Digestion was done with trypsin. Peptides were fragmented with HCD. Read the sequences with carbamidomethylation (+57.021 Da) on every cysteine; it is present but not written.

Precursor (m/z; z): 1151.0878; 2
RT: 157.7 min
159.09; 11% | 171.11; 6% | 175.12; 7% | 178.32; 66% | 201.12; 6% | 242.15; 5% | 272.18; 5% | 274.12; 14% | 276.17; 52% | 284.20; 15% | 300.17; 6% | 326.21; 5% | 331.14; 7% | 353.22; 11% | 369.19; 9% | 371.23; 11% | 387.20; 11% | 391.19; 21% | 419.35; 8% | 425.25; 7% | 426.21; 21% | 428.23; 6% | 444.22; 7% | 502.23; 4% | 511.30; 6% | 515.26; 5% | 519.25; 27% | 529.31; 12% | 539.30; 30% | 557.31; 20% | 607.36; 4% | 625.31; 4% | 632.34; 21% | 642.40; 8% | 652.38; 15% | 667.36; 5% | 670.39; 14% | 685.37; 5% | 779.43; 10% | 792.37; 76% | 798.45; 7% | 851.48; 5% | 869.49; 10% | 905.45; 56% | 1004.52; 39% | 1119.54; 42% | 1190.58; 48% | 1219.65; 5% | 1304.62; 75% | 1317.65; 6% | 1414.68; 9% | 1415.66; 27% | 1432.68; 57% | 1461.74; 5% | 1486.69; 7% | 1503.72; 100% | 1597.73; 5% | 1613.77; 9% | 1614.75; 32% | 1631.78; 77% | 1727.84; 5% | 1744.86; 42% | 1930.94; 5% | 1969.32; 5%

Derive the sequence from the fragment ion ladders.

With m/z 1151.0878 and charge 2+, the precursor has a neutral mass of 2300.161 Da.

y ions, from the C-terminus, starting at water plus a proton (19.018):
y1 175.12: +156.10 = R
y2 276.17: +101.05 = T
y3 391.19: +115.02 = D
y4 519.25: +128.06 = Q
y5 632.34: +113.09 = L/I
y6 792.37: +160.03 = C(+57.02)
y7 905.45: +113.08 = L/I
y8 1004.52: +99.07 = V
y9 1119.54: +115.02 = D
y10 1190.58: +71.04 = A
y11 1304.62: +114.04 = N
y12 1432.68: +128.06 = Q
y13 1503.72: +71.04 = A
y14 1631.78: +128.06 = Q
y15 1744.86: +113.08 = L/I
y16 1930.94: +186.08 = W
From the last y ion to the whole peptide (MH+): 370.23 = a gap of unknown composition

b ladder as read from the N-terminus, with a proton (1.007) as the base:
b2 171.11: +170.10 = a gap (could be A + V, or G + L/I, in either order)
b3 284.20: +113.09 = L/I
b4 371.23: +87.03 = S
b5 557.31: +186.08 = W
b6 670.39: +113.08 = L/I
b7 798.45: +128.06 = Q
b8 869.49: +71.04 = A

Together the steps give {170.10}LSWLQAQNADVLCLQDTR, with each open stretch written as its mass. Leu and Ile weigh the same, so both are written L.

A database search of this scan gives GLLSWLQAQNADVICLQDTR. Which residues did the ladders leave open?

- GL: calculated 170.106, observed 170.10
The peptide's calculated mass is 2300.158 Da.

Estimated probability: 99%
Fragment matches: 159.09 imm. W | 171.11 b2 | 175.12 y1 | 201.12 internal LS | 242.15 internal LQ | 272.18 internal WL-CO | 274.12 internal SW | 276.17 y2 | 284.20 b3 | 300.17 internal WL | 353.22 b4-H2O | 369.19 internal LSW-H2O | 371.23 b4 | 387.20 internal LSW | 391.19 y3 | 428.23 internal WLQ | 502.23 y4-NH3 | 515.26 internal SWLQ | 519.25 y4 | 529.31 a5 | 539.30 b5-H2O | 557.31 b5 | 632.34 y5 | 642.40 a6 | 652.38 b6-H2O | 670.39 b6 | 792.37 y6 | 798.45 b7 | 851.48 b8-H2O | 869.49 b8 | 905.45 y7 | 1004.52 y8 | 1119.54 y9 | 1190.58 y10 | 1304.62 y11 | 1414.68 y12-H2O | 1415.66 y12-NH3 | 1432.68 y12 | 1486.69 y13-NH3 | 1503.72 y13 | 1613.77 y14-H2O | 1614.75 y14-NH3 | 1631.78 y14 | 1727.84 y15-NH3 | 1744.86 y15 | 1930.94 y16